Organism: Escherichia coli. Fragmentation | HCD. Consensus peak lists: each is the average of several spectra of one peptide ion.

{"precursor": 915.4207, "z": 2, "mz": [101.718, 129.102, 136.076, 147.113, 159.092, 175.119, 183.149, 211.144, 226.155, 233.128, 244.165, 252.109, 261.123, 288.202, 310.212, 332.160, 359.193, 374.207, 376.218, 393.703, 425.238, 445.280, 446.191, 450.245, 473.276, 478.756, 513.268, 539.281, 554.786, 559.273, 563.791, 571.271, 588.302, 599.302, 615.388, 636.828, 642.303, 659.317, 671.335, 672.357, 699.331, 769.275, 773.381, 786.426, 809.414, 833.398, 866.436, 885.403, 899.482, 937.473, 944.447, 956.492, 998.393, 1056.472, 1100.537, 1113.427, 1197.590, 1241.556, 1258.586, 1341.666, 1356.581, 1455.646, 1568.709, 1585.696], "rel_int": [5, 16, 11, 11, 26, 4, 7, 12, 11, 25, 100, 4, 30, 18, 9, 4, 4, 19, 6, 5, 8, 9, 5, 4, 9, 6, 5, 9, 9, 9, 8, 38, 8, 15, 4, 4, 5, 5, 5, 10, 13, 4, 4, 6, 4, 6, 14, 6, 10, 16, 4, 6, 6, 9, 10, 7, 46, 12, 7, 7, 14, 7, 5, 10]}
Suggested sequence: YPLVDGQGN[Deamidated]WGAPDDPK
Conf.: medium
Not ruled out: YPLVDGQ[Deamidated]GNWGAPDDPK (very low)
Protein match: DNA topoisomerase 4 subunit A (parC, P0AFI2)
Assignments (first sequence): y1-H2O (129.10), immonium Y (136.08), y1 (147.11), immonium W (159.09), int(PL-CO) (183.15), int(PL) (211.14), y2-H2O (226.16), a2 (233.13), y2 (244.17), b2 (261.12), int(PLV) (310.21), y3 (359.19), b3 (374.21), int(PLVD) (425.24), a4 (445.28), b4 (473.28), y5 (571.27), b5 (588.30), y6 (642.30), y7 (699.33), b7 (773.38), y8 (885.40), b12-H2O (1241.56)